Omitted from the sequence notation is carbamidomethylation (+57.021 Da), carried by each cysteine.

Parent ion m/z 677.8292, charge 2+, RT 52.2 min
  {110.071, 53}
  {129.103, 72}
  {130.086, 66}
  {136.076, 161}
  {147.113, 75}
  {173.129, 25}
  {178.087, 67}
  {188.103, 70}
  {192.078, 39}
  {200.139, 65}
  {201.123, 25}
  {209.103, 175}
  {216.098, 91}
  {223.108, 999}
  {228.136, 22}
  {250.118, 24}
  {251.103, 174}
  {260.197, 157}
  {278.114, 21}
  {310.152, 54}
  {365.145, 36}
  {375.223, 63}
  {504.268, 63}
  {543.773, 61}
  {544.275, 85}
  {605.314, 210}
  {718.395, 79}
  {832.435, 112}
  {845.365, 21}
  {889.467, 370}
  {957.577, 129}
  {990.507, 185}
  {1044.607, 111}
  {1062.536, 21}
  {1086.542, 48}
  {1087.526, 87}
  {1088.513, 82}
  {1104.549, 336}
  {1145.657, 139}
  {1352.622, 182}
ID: SYNTGNLTEDLK (99%)
Chemical formula: C57H91N15O23
Calculated monoisotopic mass: 1353.6412 Da
Intensity explained: 77%
Backbone bonds with an ion: 10 of 11
Source protein: Male fertility factor kl3 (kl-3, A8Y5B7)
Position in protein: 2948-2959
Organism: Drosophila melanogaster
Precursor neutral mass: 1353.644 Da
Stretches of unproven order: S1-Y2
Fragment matches:
223.11,a2
889.47,y8
1104.55,y10
605.31,y5
990.51,y9
251.10,b2
136.08,imm. Y
260.20,y2
832.44,y7
216.10,int NT
1087.53,y10-NH3
544.28,y10-NH3 2+
718.40,y6
147.11,y1
129.10,y1-H2O
188.10,int NT-CO
130.09,y1-NH3
200.14,int NL-CO
375.22,y3
504.27,y4
543.77,y10-H2O 2+
1086.54,y10-H2O
365.15,b3
250.12,int YN-CO
228.14,int NL
278.11,int YN

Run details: Source organism: Drosophila melanogaster. Recorded for this sample: strain: w1118; material: sperm from seminal vesicles; time: 7 days old; medium: cornmeal medium. Peptides were produced with trypsin as the protease. MS/MS acquired on Q Exactive.